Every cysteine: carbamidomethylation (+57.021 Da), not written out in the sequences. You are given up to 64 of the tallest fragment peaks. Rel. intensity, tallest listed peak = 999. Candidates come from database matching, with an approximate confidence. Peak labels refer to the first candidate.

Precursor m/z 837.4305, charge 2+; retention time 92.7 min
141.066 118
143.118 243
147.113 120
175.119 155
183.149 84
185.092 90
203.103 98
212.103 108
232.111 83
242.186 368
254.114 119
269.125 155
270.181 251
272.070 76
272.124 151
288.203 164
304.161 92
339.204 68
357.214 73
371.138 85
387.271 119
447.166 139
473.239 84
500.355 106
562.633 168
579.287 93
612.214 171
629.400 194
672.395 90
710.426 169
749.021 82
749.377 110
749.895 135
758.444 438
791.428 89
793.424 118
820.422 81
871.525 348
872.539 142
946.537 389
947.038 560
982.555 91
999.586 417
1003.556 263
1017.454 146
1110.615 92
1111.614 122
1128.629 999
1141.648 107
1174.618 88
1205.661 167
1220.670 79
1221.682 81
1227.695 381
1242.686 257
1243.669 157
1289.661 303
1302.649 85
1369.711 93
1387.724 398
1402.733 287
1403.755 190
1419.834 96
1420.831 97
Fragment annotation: y9 1128.63; y6 758.44; y8 999.59; y11 1387.72; y10 1227.70; y7 871.53; y5 629.40; y2 288.20; y1 175.12; b3-H2O 269.13; b4 447.17; y9-H2O isotope 1111.61; y3 387.27; b2-H2O 141.07; y4 500.36; y11-H2O 1369.71; y9-H2O 1110.62; y8-NH3 982.56
Sequences that fit:
1) GTQCVEQIQ[Deamidated]ELVLR (0.99)
Modifications: deamidation on Q9; Formula: C70H120N20O25S; Theoretical neutral mass: 1672.8454 Da; Share of listed intensity explained: 39%; Backbone bonds with an ion: 11 of 13; Species: Homo sapiens; Order taken from the database: G1-Q3

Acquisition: Origin (species): Homo sapiens. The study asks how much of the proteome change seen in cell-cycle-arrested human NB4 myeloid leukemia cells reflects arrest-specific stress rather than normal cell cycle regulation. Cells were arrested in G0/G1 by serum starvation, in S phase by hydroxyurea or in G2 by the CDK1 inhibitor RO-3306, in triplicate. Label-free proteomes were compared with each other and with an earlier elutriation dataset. Sample details: strain: NB4; material: cells; medium: RPMI-1640; method: label-free nanoLC-MS/MS, Q Exactive, Top10 HCD. The digest was prepared with trypsin. Fragmentation used: HCD.